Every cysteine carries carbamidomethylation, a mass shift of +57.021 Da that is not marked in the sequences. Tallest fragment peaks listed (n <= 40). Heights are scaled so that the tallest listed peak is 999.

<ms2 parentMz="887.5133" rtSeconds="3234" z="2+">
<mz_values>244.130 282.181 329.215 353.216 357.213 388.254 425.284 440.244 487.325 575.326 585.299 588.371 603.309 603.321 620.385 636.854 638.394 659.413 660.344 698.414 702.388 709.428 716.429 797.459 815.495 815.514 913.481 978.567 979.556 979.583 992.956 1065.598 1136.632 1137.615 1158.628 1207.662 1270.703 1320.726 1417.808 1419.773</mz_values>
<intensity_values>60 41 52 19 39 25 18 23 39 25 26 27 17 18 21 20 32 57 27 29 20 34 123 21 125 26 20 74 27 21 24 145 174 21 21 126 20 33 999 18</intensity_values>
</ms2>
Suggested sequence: SVGIPLAASYVGATVQLK
Assignment confidence: very high
PTMs: none
Formula: C81H136N20O24
Calculated monoisotopic mass: 1773.0036 Da
Source protein: T9SS C-terminal target domain-containing protein (D1632_17425, A0A3M7L956)
Position in protein: 162-179
Species: Chryseobacterium nematophagum
Order taken from the database: S1-G3, Q16-K18
Peak assignments: b3 244.130 | int(PLA) 282.181 | int(PLAA) 353.216 | b4 357.213 | y3 388.254 | y4 487.325 | y5 588.371 | b7-H2O 620.385 | b7 638.394 | y6 659.413 | y7-H2O 698.414 | b8 709.428 | y7 716.429 | y8 815.495 | y9 978.567 | y10 1065.598 | y11 1136.632 | y12 1207.662 | y13 1320.726 | y14 1417.808

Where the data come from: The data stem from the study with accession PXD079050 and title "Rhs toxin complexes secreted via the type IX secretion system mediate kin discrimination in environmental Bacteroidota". The sample was taken from Chryseobacterium nematophagum. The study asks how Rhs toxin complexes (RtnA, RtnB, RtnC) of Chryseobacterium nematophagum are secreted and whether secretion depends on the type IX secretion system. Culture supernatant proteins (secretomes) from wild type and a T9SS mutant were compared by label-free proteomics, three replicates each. Sample conditions: material: culture supernatant (secreted proteins); genotype: wild type; time: overnight culture; extract: TCA precipitation. Digestion of the proteins employed trypsin. Which instrument? timsTOF HT.